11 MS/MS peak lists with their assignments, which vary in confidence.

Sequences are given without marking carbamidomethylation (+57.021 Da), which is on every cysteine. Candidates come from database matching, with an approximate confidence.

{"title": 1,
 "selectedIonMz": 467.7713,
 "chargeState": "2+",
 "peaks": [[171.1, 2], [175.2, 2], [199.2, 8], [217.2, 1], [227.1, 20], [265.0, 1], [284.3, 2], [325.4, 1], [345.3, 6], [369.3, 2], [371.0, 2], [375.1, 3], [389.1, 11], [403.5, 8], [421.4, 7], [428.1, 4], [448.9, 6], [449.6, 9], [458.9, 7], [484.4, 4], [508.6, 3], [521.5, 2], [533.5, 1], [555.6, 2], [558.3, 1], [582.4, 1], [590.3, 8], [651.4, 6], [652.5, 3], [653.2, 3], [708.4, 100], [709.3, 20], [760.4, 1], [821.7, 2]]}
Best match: LIGE(+14.02)YGLR
Confidence: 90%
Backbone bonds with an ion: 5 of 7
Organism: Homo sapiens
Marked peaks:
- y_1, 175.2
- a_2, 199.2
- b_2, 227.1
- y_3, 345.3
- parent-H2O 2+, 458.9
- b_5, 590.3
- y_5, 651.4
- y_5 M+1, 652.5
- y_6, 708.4
- y_6 M+1, 709.3
- y_7, 821.7

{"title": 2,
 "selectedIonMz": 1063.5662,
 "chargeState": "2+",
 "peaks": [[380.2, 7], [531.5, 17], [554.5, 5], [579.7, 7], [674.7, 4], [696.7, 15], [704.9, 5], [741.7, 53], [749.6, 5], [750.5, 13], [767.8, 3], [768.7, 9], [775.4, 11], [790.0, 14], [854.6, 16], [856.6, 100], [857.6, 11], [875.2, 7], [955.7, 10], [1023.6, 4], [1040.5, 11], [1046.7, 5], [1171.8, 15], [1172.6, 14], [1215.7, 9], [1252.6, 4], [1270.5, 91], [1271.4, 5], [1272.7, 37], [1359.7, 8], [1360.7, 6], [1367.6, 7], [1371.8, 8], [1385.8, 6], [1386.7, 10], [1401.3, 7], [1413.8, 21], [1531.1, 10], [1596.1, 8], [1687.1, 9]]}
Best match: (+42.01)-LLEAQVASGFLVDPLNNQR
Confidence: 35%
Marked peaks:
- b_3-H2O, 380.2
- y_4, 531.5
- b_5-H2O, 579.7
- b_6, 696.7
- y_6, 741.7
- b_7-H2O, 749.6
- b_7-NH3, 750.5
- b_7, 767.8
- b_8, 854.6
- y_7, 856.6
- y_7 M+1, 857.6
- y_8, 955.7
- b_11, 1171.8
- y_10, 1215.7
- y_11, 1272.7
- y_12, 1359.7
- y_12 M+1, 1360.7
- b_13, 1385.8
- y_13-NH3, 1413.8
- b_15, 1596.1

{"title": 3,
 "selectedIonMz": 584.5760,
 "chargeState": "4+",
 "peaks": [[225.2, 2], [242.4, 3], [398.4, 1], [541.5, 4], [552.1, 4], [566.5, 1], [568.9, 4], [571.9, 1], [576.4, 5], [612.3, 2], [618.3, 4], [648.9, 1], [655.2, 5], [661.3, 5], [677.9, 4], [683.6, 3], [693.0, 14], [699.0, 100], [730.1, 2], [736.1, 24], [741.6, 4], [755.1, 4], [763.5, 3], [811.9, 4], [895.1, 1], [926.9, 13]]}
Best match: LQLETEIE(+14.02)ALKEELLFM(+15.99)KK
Confidence: 30%
Competing matches: LQLETEIEALKEE(+14.02)LLFM(+15.99)KK, probability 20%; LQLETEIEALKE(+14.02)ELLFM(+15.99)KK, probability 20%; LQLETE(+14.02)IEALKEELLFM(+15.99)KK, probability 5%
Same sequence; the site is what is uncertain.
Marked peaks, taking the likeliest candidate:
- y_13 3+, 541.5
- b_10-H2O 2+, 568.9
- y_15 3+, 618.3
- y_16 3+, 661.3
- y_11 2+, 683.6
- y_17-H2O 3+, 693.0
- y_17 3+, 699.0
- y_18 3+, 741.6
- y_12 2+, 755.1
- y_15 2+, 926.9

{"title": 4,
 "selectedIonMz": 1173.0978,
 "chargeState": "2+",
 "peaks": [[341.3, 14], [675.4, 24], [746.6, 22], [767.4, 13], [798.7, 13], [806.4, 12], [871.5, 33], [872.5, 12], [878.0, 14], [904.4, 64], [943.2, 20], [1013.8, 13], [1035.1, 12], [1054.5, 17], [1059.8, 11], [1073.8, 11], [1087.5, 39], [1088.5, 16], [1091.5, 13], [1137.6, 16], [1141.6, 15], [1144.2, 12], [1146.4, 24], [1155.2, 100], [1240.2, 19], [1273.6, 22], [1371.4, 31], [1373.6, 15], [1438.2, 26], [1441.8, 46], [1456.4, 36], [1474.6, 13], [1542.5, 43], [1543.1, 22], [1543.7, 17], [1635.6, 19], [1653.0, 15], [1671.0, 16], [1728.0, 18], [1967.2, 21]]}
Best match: (+27.99)-ADIVM(+15.99)TQTPASVSEPVGGTVTIK
Confidence: 25%
Marked peaks:
- y_7 or b_6, 675.4
- y_9, 871.5
- y_9 M+1, 872.5
- b_8, 904.4
- b_10-H2O, 1054.5
- y_11, 1087.5
- y_11 M+1, 1088.5
- b_11-H2O, 1141.6
- y_13, 1273.6
- y_15, 1441.8
- b_14, 1474.6
- y_16, 1542.5
- a_15, 1543.7
- y_17, 1671.0
- b_17, 1728.0

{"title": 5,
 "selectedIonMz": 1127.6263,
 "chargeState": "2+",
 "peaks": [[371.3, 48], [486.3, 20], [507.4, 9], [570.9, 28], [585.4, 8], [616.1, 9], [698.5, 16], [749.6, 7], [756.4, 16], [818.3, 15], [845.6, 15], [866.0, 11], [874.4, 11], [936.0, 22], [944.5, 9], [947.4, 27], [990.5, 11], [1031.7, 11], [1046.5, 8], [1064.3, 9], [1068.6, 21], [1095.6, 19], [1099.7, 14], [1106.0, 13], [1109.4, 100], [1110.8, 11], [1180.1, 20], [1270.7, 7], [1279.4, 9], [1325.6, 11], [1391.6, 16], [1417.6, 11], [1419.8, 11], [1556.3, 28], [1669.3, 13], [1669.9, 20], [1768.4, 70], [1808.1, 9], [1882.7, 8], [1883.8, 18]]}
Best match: (+26.02)-ATTAALLLEAQAATGFLVDPVR
Confidence: 30%
Marked peaks:
- y_3 or b_4, 371.3
- y_4, 486.3
- y_5, 585.4
- y_6, 698.5
- y_7, 845.6
- b_11, 1109.4
- b_15-H2O, 1391.6
- b_17, 1669.9
- b_19 or y_18, 1883.8

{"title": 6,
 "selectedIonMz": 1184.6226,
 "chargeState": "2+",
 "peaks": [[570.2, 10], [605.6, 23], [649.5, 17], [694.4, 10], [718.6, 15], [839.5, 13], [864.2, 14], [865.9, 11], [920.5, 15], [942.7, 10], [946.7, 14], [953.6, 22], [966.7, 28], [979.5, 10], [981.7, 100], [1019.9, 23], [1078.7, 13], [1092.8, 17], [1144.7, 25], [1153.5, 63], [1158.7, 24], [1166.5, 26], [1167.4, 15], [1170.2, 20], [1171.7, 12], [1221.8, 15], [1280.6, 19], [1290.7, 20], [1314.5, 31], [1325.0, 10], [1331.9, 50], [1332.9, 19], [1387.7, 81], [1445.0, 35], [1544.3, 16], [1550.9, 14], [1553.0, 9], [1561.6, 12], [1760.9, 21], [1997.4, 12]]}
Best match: (+26.02)-ASGPGLNTTGVPASLPVEFTIDAK
Confidence: 35%
Marked peaks:
- b_7-H2O, 605.6
- y_6, 694.4
- a_11, 953.6
- b_11, 981.7
- y_9, 1019.9
- b_12, 1078.7
- y_22 2+, 1092.8
- y_12, 1290.7
- b_15-H2O, 1331.9
- y_13, 1387.7

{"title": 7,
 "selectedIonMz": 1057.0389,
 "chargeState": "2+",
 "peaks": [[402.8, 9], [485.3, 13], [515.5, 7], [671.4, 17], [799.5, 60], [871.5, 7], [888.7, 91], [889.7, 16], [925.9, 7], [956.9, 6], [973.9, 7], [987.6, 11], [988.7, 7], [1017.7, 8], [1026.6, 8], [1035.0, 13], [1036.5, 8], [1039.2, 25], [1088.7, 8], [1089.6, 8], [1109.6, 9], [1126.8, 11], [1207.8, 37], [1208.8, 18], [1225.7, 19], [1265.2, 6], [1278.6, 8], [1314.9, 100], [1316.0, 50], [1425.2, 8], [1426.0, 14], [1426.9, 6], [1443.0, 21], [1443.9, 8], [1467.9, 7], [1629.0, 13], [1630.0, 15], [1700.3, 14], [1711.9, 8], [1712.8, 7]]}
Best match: (+26.02)-HSYAGEQPETVPYLLLNR
Confidence: 80%
Marked peaks:
- b_4, 485.3
- y_4, 515.5
- b_6, 671.4
- b_7, 799.5
- y_7-NH3, 871.5
- y_7, 888.7
- y_7 M+1, 889.7
- y_8, 987.6
- y_8 M+1, 988.7
- y_9, 1088.7
- b_10-NH3, 1109.6
- b_10, 1126.8
- b_11-H2O, 1207.8
- b_11-H2O M+1, 1208.8
- b_11, 1225.7
- y_11, 1314.9
- y_11 M+1, 1316.0
- y_12-NH3, 1426.0
- y_12-NH3 M+1, 1426.9
- y_12, 1443.0
- y_12 M+1, 1443.9
- b_13-H2O, 1467.9
- y_14, 1629.0
- y_14 M+1, 1630.0
- y_15, 1700.3
- b_15, 1711.9
- b_15 M+1, 1712.8

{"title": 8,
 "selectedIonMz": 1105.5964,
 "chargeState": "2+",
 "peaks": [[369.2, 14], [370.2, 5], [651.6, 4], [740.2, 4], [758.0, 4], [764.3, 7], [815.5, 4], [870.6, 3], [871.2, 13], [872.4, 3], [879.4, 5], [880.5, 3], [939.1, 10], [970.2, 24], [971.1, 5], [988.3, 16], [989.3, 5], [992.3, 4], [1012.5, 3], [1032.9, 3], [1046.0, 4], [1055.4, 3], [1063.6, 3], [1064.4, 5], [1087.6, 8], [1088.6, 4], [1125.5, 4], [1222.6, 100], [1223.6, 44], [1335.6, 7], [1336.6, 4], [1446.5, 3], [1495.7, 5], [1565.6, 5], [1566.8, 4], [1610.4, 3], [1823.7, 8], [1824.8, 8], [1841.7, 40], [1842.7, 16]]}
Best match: VSFPVDSE(+14.02)LPPNVSVFIPPR
Confidence: 35%
Marked peaks:
- y_3, 369.2
- y_3 M+1, 370.2
- y_7, 815.5
- y_17 2+, 939.1
- b_9-H2O, 970.2
- b_9-H2O M+1, 971.1
- b_9, 988.3
- b_9 M+1, 989.3
- y_18 2+, 1012.5
- y_10, 1125.5
- y_11, 1222.6
- y_11 M+1, 1223.6
- y_12, 1335.6
- y_12 M+1, 1336.6
- y_14, 1565.6
- y_14 M+1, 1566.8
- b_17-H2O, 1823.7
- b_17, 1841.7
- b_17 M+1, 1842.7

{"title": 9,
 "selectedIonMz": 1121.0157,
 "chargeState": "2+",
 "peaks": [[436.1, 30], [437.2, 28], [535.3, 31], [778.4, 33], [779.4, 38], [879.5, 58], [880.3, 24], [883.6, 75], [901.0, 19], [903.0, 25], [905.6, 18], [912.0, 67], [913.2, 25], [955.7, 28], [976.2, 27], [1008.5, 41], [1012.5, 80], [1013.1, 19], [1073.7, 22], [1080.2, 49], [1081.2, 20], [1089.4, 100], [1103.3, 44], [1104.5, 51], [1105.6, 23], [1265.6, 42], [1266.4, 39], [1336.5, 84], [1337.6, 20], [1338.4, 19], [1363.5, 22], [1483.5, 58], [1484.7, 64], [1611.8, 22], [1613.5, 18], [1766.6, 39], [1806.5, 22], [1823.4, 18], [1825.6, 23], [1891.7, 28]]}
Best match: AM(+15.99)LSGPGQFAE(+14.02)NETNEVNFR
Confidence: 70%
Competing matches: AM(+15.99)LSGPGQFAENE(+14.02)TNEVNFR, probability 10%
Same sequence; the site is what is uncertain.
Organism: Homo sapiens
Marked peaks, taking the likeliest candidate:
- y_3, 436.1
- y_4, 535.3
- y_6, 778.4
- y_7, 879.5
- y_7 M+1, 880.3
- y_15 2+, 883.6
- y_16-H2O 2+, 903.0
- b_9, 905.6
- y_16 2+, 912.0
- y_17 2+, 955.7
- b_10, 976.2
- y_8, 1008.5
- y_18 2+, 1012.5
- y_9-H2O, 1104.5
- y_9-H2O M+1, 1105.6
- y_10, 1265.6
- y_11, 1336.5
- y_11 M+1, 1337.6
- y_12, 1483.5
- y_12 M+1, 1484.7
- y_13, 1611.8
- y_17-H2O or a_18, 1891.7

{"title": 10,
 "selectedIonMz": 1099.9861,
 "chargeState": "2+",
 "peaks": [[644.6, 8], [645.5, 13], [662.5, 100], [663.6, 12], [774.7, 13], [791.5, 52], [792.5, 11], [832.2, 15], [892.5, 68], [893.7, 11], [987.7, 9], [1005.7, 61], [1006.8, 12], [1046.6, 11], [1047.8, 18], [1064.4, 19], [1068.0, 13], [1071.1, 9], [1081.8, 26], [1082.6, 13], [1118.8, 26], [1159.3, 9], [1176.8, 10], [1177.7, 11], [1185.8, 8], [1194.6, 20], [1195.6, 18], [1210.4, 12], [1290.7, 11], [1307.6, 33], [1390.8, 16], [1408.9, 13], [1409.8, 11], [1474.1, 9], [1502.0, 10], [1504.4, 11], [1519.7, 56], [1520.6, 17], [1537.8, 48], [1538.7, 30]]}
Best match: unidentified

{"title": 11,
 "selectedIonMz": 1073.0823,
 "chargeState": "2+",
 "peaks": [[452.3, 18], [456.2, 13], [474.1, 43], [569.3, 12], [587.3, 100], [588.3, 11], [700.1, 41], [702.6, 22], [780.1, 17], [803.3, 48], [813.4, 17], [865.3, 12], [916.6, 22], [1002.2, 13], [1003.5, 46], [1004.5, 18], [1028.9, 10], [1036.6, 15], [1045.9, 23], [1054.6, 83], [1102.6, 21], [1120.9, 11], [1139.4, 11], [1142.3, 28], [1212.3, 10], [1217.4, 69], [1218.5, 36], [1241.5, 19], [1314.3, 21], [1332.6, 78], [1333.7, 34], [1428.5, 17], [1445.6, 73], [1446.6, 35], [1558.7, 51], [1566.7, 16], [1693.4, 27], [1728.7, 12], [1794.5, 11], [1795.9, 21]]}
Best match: (+26.02)-AATFGLILDDVSLTHLTFGK
Confidence: 65%
Marked peaks:
- y_4, 452.3
- b_5-H2O, 456.2
- b_5, 474.1
- b_6-H2O, 569.3
- b_6, 587.3
- b_6 M+1, 588.3
- b_7, 700.1
- y_6, 702.6
- y_14 2+, 780.1
- y_7, 803.3
- b_8, 813.4
- y_16 2+, 865.3
- y_8, 916.6
- y_9, 1003.5
- y_9 M+1, 1004.5
- y_10, 1102.6
- y_11, 1217.4
- y_11 M+1, 1218.5
- y_12, 1332.6
- y_12 M+1, 1333.7
- y_13, 1445.6
- y_13 M+1, 1446.6
- y_14, 1558.7
- y_16, 1728.7

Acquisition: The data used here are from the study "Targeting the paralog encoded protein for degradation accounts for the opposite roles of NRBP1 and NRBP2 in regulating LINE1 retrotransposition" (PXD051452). Source species: Homo sapiens. The proteins were cleaved with trypsin. Fragment masses are of low resolution, good to about 0.5 m/z.